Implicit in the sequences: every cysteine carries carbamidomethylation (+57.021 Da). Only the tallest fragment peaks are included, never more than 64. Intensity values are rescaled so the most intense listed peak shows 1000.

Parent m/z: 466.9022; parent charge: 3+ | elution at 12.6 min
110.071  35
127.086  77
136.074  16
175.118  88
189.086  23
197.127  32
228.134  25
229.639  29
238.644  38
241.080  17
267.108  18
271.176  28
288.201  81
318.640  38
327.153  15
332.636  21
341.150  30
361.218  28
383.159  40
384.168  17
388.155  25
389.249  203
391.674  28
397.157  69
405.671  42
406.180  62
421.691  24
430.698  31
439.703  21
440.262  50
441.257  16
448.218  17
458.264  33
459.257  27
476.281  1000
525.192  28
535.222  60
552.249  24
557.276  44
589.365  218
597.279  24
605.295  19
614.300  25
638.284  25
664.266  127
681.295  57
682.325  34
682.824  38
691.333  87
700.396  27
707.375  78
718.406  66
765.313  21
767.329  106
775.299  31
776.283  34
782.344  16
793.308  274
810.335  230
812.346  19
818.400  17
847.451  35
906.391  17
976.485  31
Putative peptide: (+43.01)-KNHEEEISTLR
Assignment confidence: low
Other candidates: K(+43.01)NHEEEISTLR (very low)
Protein's organism: Homo sapiens
Neutral mass: 1397.685 Da
Identified fragments under the best match:
110.071  35 "Imm-H"
127.086  77 "unassigned"
136.074  16 "unassigned"
175.118  88 "y1"
189.086  23 "int. ST"
197.127  32 "unassigned"
228.134  25 "unassigned"
229.639  29 "y4-H2O 2+"
238.644  38 "y4 2+"
241.080  17 "unassigned"
267.108  18 "int. HE"
271.176  28 "y2-NH3"
288.201  81 "y2"
318.640  38 "unassigned"
327.153  15 "unassigned"
332.636  21 "b5-NH3 2+"
341.150  30 "b5 2+"
361.218  28 "unassigned"
383.159  40 "unassigned"
384.168  17 "unassigned"
388.155  25 "unassigned"
389.249  203 "y3"
391.674  28 "unassigned"
397.157  69 "b6-NH3 2+"
405.671  42 "b6 2+"
406.180  62 "b3-NH3"
421.691  24 "unassigned"
430.698  31 "unassigned"
439.703  21 "unassigned"
440.262  50 "unassigned"
441.257  16 "unassigned"
448.218  17 "unassigned"
458.264  33 "unassigned"
459.257  27 "y4-NH3"
476.281  1000 "y4"
525.192  28 "int. HEEE"
535.222  60 "b4-NH3"
552.249  24 "b4"
557.276  44 "y9 2+"
589.365  218 "y5"
597.279  24 "unassigned"
605.295  19 "y10-H2O 2+"
614.300  25 "y10 2+"
638.284  25 "unassigned"
664.266  127 "b5-NH3"
681.295  57 "b5"
682.325  34 "unassigned"
682.824  38 "unassigned"
691.333  87 "unassigned"
700.396  27 "y6-H2O"
707.375  78 "unassigned"
718.406  66 "y6"
765.313  21 "unassigned"
767.329  106 "unassigned"
775.299  31 "unassigned"
776.283  34 "unassigned"
782.344  16 "a6"
793.308  274 "b6-NH3"
810.335  230 "b6"
812.346  19 "unassigned"
818.400  17 "unassigned"
847.451  35 "y7"
906.391  17 "b7-NH3"
976.485  31 "y8"

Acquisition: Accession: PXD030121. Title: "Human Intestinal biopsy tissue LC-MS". Sample: Homo sapiens. Sample details: material: colon biopsy tissue; clinical group: severe ulcerative colitis; treatment: none (no infliximab history). The digestion used trypsin. Mass spectrometer: Orbitrap Exploris 480. Fragmentation method: HCD.